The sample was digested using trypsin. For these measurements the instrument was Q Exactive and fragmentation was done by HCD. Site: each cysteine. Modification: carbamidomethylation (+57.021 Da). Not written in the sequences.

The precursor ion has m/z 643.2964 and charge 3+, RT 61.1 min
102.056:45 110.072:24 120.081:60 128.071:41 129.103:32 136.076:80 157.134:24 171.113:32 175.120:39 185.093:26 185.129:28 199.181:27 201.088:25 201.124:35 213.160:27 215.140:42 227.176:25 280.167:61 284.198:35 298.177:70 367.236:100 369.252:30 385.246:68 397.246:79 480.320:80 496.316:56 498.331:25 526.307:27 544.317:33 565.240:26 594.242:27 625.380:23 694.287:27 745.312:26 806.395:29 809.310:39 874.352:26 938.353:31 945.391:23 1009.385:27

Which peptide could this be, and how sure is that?
1) LSDYDLVLAEDEEM[Oxidation]NR | 99%

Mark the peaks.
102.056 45 imm E
110.072 24 ?
120.081 60 ?
128.071 41 ?
129.103 32 ?
136.076 80 imm Y
157.134 24 ?
171.113 32 ?
175.120 39 y1
185.093 26 ?
185.129 28 ?
199.181 27 ?
201.088 25 ?
201.124 35 b2
213.160 27 ?
215.140 42 ?
227.176 25 ?
280.167 61 ?
284.198 35 internal VLA
298.177 70 ?
367.236 100 ?
369.252 30 ?
385.246 68 ?
397.246 79 ?
480.320 80 ?
496.316 56 ?
498.331 25 ?
526.307 27 ?
544.317 33 ?
565.240 26 y4
594.242 27 b5
625.380 23 ?
694.287 27 y5
745.312 26 y6-CH4SO
806.395 29 b7
809.310 39 y6
874.352 26 y7-CH4SO
938.353 31 y7
945.391 23 y8-CH4SO
1009.385 27 y8

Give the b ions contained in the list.
b2, b5 and b7.

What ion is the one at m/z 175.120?
It is y1 at m/z 175.120: the last residue (R), charge 1+.

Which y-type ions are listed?
y1, y4, y5, y6, y7 and y8.

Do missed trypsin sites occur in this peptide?
No missed sites.